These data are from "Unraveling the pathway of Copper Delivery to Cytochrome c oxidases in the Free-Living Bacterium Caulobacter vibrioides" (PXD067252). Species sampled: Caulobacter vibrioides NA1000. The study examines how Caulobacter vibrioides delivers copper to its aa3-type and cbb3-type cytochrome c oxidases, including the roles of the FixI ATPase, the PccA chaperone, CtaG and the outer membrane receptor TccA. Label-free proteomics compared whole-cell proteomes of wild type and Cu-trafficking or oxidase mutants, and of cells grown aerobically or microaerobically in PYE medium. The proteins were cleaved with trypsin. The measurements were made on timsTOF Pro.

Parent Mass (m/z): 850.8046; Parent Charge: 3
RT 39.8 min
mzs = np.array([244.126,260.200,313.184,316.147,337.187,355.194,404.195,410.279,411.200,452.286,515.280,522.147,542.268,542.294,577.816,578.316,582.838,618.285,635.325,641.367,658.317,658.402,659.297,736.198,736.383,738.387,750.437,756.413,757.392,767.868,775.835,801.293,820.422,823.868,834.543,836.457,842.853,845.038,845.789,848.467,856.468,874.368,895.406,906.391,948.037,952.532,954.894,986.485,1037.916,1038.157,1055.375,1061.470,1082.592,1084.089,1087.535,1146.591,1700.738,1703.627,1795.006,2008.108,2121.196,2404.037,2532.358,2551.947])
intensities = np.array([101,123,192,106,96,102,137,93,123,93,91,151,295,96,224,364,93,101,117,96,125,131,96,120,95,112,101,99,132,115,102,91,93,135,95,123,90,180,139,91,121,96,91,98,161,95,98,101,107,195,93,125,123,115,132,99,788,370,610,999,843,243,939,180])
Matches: {"DADKLNVVLITVDPERDTPAQLK": 0.90}
Formula: C111H188N30O38
Error: +8.6 ppm
Matched intensity: 29%
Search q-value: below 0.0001
Taxon: Caulobacter vibrioides
Order taken from the database: D1-D3, N6-V7, L9-V12, P14-Q21, L22-K23
Annotation:
mz,ion
260.20,y2
577.82,y10^2
635.33,y11^2
848.47,y15^2
1795.01,y16
2008.11,y18
2121.20,y19
750.44,y20^3
641.37,b12^2
738.39,b7-H2O
582.84,b11-H2O^2